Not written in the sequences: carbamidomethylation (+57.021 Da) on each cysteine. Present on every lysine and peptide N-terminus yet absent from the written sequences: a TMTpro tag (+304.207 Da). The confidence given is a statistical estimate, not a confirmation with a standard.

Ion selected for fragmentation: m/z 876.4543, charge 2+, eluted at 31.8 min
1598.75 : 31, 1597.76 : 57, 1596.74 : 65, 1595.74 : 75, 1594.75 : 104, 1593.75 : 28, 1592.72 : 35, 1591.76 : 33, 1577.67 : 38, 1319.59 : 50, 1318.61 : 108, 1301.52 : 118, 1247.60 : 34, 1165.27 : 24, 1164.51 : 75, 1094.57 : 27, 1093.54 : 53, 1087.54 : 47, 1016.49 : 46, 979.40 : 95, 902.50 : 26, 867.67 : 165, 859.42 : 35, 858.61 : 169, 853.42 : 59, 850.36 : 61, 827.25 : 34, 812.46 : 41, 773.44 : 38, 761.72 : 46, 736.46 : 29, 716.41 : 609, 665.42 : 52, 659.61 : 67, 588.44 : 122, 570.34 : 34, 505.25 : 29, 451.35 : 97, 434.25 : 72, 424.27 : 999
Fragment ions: 867.67 = precursor-H2O++, 588.44 = y2+, 1301.52 = b9+, 1318.61 = y9+, 451.35 = y1+, 979.40 = b6+, 1164.51 = b8+, 850.36 = b5+, 1093.54 = b7+, 665.42 = b3+, 1319.59 = y9+ isotope, 1087.54 = y7+, 1016.49 = y6+, 773.44 = y4+, 570.34 = y2-H2O+, 1247.60 = y8+, 736.46 = b4+, 505.25 = b2+, 1094.57 = b7+ isotope, 902.50 = y5+
Proposed peptide: EACANENAHK
Confidence in the match: 0.99
Competing matches: none
Modifications: only the fixed ones; Calculated monoisotopic mass: 1750.8918 Da; Precursor mass error: +1.3 ppm; Share of listed intensity explained: 33%; Protein match: RNA-binding protein FXR1 (FXR1, P51114); Residues: 139-148; Precursor neutral mass: 1750.894 Da

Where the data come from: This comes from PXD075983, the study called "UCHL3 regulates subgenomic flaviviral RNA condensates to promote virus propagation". Sample from Homo sapiens. Sample details: strain: HEK293; material: streptavidin pulldown of cell lysate; extract: biotinylated proteins (BASU proximity labelling, streptavidin enrichment); mixed conditions: ZIKV sfRNA-BoxB or control RNA motif, Zika virus or mock infection. The digest was prepared with trypsin. The peptide ions were fragmented by CID; the mass spectrometer was Q Exactive HF. Fragment m/z values are accurate only to about 0.5.